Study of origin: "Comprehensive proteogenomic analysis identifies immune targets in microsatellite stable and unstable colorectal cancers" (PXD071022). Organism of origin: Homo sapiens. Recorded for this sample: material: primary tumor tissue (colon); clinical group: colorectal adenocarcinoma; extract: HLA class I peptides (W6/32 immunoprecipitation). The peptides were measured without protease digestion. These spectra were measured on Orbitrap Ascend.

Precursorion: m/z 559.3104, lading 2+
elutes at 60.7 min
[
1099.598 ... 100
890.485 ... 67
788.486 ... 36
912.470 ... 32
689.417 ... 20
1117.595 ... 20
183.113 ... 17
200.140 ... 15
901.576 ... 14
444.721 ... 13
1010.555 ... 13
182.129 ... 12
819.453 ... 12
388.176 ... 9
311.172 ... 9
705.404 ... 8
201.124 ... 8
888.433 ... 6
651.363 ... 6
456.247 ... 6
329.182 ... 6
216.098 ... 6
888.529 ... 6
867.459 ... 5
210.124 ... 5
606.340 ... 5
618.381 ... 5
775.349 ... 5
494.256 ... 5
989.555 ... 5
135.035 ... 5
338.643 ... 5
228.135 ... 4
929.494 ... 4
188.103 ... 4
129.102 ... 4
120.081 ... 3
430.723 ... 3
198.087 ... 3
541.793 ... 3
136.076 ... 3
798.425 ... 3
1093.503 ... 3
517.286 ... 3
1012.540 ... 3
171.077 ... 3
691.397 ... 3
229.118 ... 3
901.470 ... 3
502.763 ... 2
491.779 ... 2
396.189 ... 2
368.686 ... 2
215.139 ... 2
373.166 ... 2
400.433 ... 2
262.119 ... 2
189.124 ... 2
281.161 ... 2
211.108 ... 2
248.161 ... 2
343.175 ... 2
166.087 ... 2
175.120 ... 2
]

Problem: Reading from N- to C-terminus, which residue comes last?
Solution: The residue is alanine (A).

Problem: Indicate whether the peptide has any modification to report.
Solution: No reportable modification.

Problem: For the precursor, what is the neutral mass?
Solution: Using (m/z − 1.00728) × 2, the mass is 1116.606 Da.

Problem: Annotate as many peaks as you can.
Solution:
y2 189.124
y5 606.340
y6 705.404
y7 819.453
y8 890.485
y9 989.555
b2 228.135
b8 929.494
b2-18 210.124
b2-17 211.108
b3-18 281.161
b4-17 396.189
b6-17 651.363
b7-17 798.425
b8-17 912.470
b8-18^2 456.247
b9-18 1010.555
a2 200.140
int NVRF 517.286
Imm-F 120.081

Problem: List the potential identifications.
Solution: QVANVRFNVA 0.99

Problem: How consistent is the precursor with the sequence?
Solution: The m/z should be 559.3093 in theory, so the error is +2.0 ppm.

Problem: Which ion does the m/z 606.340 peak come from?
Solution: It is y5 at m/z 606.340: the last 5 residues (RFNVA), charge 1+.

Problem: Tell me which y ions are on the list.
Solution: y2, y5, y6, y7, y8 and y9.

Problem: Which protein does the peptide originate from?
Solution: Serine/threonine-protein phosphatase 2A 65 kDa regulatory subunit A beta isoform (PPP2R1B, P30154), residues 544 to 553.